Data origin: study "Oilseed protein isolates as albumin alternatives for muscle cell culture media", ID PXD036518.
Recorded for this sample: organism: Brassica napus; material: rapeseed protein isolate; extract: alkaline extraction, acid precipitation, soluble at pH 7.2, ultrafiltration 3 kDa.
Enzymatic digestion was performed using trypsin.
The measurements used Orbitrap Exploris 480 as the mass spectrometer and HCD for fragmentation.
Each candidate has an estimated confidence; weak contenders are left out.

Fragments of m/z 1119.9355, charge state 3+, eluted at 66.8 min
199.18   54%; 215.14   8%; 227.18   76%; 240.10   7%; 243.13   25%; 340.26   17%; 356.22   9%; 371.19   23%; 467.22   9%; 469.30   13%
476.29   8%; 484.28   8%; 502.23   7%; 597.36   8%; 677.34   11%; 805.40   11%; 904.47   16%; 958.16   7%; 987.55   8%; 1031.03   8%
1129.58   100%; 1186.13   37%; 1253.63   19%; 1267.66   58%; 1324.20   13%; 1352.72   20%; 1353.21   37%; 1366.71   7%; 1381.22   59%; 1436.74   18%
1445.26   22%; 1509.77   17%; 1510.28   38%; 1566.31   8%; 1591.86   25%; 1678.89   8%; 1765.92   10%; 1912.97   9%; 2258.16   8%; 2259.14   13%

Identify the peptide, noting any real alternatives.
LIIEQGGLYLPTFFSSPKISYVVQGMGISGR (confidence 99%)

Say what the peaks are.
677.34: y7, 805.40: y8, 904.47: y9, 1253.63: y12, 1366.71: y13, 1591.86: y15, 1678.89: y16, 1765.92: y17, 2258.16: y21, 1129.58: y21++, 1186.13: y22++, 1267.66: y23++, 1324.20: y24++, 1352.72: y25++, 1381.22: y26++, 1445.26: y27++, 1509.77: y28++, 1566.31: y29++, 227.18: b2, 340.26: b3, 469.30: b4, 597.36: b5, 987.55: b9, 1436.74: y27-NH3++, 199.18: a2, 215.14: int. IE-CO, 243.13: int. IE, 356.22: int. IIE, 371.19: int. IEQ, 484.28: int. IIEQ, 1353.21: y25++ isotope, 1510.28: y28++ isotope

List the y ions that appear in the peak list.
y7, y8, y9, y12, y13, y15, y16, y17, y21, y22, y23, y24, y25, y26, y27, y28 and y29.

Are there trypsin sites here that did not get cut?
Cleavage was missed after K18, for a total of 1.

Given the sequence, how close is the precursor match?
theoretical_mz=1119.9354; error=+0.1 ppm.